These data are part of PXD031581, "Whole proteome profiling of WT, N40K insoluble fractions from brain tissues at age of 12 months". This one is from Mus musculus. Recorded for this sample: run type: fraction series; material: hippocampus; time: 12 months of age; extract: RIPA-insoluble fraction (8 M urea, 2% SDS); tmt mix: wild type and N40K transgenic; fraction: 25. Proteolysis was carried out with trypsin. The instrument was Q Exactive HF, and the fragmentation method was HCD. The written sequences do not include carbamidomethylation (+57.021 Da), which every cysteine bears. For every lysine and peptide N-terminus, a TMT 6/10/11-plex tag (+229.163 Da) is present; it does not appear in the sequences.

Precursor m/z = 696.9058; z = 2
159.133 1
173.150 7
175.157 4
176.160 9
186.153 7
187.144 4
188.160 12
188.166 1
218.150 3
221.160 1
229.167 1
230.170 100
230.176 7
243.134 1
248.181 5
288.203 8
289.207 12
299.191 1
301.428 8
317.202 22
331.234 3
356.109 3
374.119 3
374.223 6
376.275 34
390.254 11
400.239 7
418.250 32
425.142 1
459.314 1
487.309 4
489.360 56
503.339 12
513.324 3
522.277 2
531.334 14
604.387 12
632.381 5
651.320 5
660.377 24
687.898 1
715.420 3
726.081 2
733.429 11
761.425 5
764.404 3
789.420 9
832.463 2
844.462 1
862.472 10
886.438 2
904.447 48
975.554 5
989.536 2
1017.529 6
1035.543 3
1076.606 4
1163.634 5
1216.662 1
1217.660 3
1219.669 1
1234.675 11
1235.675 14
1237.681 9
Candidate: STIEEDLK (60%); or STLEEDLK (40%)
Neutral mass: 1391.797 Da
Interpreted peaks, assuming the first:
230.17: tag ion
243.13: internal IE
289.21: a1
317.20: b1
356.11: internal EED-18
374.12: internal EED
376.28: y1
390.25: a2
400.24: b2-18
418.25: b2
489.36: y2
503.34: a3
513.32: b3-18
531.33: b3
604.39: y3
632.38: a4
660.38: b4
687.90: precursor-18^2+
715.42: y4-18
733.43: y4
761.43: a5
789.42: b5
844.46: y5-18
862.47: y5
886.44: b6-18
904.45: b6
975.55: y6
989.54: a7
1017.53: b7
1076.61: y7